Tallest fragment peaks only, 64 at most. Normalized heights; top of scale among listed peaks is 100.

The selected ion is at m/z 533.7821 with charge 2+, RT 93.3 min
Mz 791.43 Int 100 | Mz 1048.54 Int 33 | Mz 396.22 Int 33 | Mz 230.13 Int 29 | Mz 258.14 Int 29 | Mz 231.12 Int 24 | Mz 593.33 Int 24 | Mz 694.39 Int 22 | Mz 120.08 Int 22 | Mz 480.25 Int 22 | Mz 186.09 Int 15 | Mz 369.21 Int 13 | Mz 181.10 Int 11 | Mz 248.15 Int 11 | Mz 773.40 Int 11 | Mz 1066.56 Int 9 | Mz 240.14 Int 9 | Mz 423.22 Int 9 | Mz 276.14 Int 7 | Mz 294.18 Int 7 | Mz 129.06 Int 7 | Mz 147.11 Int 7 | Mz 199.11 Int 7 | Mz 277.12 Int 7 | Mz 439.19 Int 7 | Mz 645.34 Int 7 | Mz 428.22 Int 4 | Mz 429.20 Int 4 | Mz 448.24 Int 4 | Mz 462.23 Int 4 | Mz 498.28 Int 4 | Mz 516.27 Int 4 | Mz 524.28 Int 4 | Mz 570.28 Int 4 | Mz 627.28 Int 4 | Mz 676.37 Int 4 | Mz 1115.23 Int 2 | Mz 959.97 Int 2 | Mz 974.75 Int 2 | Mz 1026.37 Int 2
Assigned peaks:
147.11	y1
423.22	y3
480.25	y4
593.33	y5
694.39	y6
791.43	y7
396.22	y7^2+
276.14	b2
258.14	y2-18
462.23	y4-18
676.37	y6-18
570.28	b5-17
773.40	b7-18
181.10	internal PT-18
199.11	internal PT
120.08	F immonium
Peptide matches: {"QFPTIGFEK": "99%"}
Mods: none
Calculated monoisotopic mass: 1065.5495 Da
Intensity explained: 59%
Cleavages seen: 6 of 8
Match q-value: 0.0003
Observed mass: 1065.550 Da

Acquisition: This sample is of Arabidopsis thaliana origin. Cleavage enzyme: trypsin. Tandem mass spectra were obtained on TripleTOF 5600.